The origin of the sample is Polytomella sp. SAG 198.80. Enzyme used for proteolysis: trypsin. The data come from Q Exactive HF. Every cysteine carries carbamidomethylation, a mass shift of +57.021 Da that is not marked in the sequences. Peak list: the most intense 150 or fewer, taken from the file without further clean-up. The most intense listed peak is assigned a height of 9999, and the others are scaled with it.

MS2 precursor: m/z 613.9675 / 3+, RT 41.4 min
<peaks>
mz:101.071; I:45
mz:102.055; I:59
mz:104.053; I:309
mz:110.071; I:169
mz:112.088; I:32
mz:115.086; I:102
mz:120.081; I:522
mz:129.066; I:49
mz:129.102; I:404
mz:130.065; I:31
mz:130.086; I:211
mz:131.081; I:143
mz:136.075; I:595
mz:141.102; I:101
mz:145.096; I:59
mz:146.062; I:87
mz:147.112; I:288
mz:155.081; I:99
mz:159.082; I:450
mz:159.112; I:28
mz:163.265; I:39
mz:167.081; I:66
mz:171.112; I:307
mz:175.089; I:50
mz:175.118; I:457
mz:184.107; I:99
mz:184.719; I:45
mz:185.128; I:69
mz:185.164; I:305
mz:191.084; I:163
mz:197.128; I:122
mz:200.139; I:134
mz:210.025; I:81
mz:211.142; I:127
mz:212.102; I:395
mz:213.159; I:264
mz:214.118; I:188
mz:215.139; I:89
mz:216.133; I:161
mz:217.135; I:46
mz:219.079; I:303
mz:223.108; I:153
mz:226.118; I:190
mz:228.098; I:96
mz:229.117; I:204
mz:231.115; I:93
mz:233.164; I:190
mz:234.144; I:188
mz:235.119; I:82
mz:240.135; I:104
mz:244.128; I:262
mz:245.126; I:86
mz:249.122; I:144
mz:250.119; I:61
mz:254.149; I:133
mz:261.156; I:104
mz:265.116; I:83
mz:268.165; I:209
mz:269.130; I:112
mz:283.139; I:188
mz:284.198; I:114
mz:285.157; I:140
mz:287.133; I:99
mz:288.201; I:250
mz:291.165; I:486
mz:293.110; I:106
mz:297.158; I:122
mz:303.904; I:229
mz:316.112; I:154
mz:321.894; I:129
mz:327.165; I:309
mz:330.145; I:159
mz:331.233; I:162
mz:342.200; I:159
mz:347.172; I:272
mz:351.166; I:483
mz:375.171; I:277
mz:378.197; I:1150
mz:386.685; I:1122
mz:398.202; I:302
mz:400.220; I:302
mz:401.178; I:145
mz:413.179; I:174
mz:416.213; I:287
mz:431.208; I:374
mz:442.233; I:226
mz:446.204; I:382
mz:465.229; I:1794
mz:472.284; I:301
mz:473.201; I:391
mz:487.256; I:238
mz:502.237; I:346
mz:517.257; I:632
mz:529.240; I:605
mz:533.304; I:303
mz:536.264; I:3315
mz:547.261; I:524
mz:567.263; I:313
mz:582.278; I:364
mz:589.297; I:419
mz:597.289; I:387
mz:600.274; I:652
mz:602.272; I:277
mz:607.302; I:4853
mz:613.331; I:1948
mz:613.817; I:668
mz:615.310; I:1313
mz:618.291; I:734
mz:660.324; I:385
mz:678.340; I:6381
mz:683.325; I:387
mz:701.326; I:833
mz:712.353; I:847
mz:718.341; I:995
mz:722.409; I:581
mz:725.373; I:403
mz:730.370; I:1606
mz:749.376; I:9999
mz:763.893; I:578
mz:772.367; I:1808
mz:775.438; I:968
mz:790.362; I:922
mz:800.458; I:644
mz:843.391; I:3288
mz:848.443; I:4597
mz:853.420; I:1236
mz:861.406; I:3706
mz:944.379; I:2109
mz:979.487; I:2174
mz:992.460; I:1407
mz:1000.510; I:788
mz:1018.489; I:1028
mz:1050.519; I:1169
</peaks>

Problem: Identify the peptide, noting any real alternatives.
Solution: MSGVATATAAMVAAAASSGSK
Est. probability: 99%
Lower-ranked matches: n/a

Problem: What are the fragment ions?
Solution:
749.376,y_9
678.340,y_8
607.302,y_7
848.443,y_10
861.406,b_10
536.264,y_6
843.391,b_10-H2O
979.487,y_11
772.367,b_9-H2O
465.229,y_5
992.460,b_11
1050.519,y_12
378.197,y_4
701.326,b_8-H2O
618.291,b_7
600.274,b_7-H2O
517.257,y_12-NH3^2
529.240,b_6-H2O
291.165,y_3
589.297,y_7-H2O
129.102,y_1-H2O
660.324,y_8-H2O
446.204,b_5
104.053,immonium M
171.112,int VA
219.079,b_2
147.112,y_1
416.213,y_10-NH3^2
375.171,b_4
347.172,a_4
244.128,int SGV
130.086,y_1-NH3
226.118,int SGV-H2O
234.144,y_2
214.118,int AAA
191.084,a_2
216.133,y_2-H2O
285.157,int AAAA
231.115,int MV
217.135,y_2-H2O M+1

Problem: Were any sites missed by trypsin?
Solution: None present.